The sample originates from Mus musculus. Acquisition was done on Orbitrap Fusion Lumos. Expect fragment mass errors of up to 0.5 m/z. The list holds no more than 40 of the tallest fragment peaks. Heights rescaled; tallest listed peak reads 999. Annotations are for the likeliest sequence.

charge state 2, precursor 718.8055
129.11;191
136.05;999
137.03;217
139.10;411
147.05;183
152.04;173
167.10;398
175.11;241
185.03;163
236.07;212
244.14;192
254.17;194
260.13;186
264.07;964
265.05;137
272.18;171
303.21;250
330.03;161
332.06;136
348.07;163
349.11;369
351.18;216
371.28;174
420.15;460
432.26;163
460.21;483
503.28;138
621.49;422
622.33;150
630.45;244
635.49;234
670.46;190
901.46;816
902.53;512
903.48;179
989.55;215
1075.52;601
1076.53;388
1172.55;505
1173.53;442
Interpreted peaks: 175.11 y1, 303.21 y2, 432.26 y3, 630.45 y5, 901.46 y8, 1075.52 y10, 1172.55 y11, 635.49 y12^2, 265.05 b2, 167.10 b2-98, 264.07 b3-98, 351.18 b4-98, 902.53 y8+i, 1076.53 y10+i, 1173.53 y11+i
Candidates, best first:
* S[+79.9663]PPSSPSSPTEQR (firm, 98%)
Formula: C55H90N17O26P; Calculated monoisotopic mass: 1435.5981 Da; Matched intensity: 48%; Backbone bonds with an ion: 8 of 12